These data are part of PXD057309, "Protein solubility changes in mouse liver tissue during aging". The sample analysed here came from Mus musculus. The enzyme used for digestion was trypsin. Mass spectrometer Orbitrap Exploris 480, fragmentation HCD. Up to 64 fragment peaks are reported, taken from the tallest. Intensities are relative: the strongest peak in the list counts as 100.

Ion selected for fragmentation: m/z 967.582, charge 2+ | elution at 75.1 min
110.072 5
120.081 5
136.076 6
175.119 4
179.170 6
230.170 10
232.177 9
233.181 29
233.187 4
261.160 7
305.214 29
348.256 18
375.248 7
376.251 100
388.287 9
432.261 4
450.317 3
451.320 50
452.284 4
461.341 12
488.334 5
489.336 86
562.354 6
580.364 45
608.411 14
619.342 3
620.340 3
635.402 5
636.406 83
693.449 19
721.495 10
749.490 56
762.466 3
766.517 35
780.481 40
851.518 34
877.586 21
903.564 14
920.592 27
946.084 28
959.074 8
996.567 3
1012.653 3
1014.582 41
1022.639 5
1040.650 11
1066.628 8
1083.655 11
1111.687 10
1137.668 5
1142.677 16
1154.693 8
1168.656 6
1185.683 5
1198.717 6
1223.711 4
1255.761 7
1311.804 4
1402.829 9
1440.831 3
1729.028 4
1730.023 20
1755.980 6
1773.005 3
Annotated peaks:
305.214	tag ion
348.256	a1
376.251	b1
451.320	y1
562.354	y2-H2O
580.364	y2
693.449	y3
762.466	y4-H2O
780.481	y4
851.518	y5
959.074	parent-NH3^2
1066.628	b4-NH3
1083.655	b4
1137.668	b5-NH3
1154.693	b5
1223.711	b6-H2O
Top hit: [TMTpro]-AK[TMTpro]M[Oxidation]QASIEK[TMTpro] [confident, 99%]
Formula: C66[13C]21H151N15[15N]6O24S | Calculated mass: 1933.1488 Da | Intensity explained: 36% | Bond coverage: 6 of 8 | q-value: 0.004 | Protein: Nucleophosmin (Npm1, Q61937) | Location: 247-255 | Protein's organism: Mus musculus | Stretches of unproven order: K2-Q4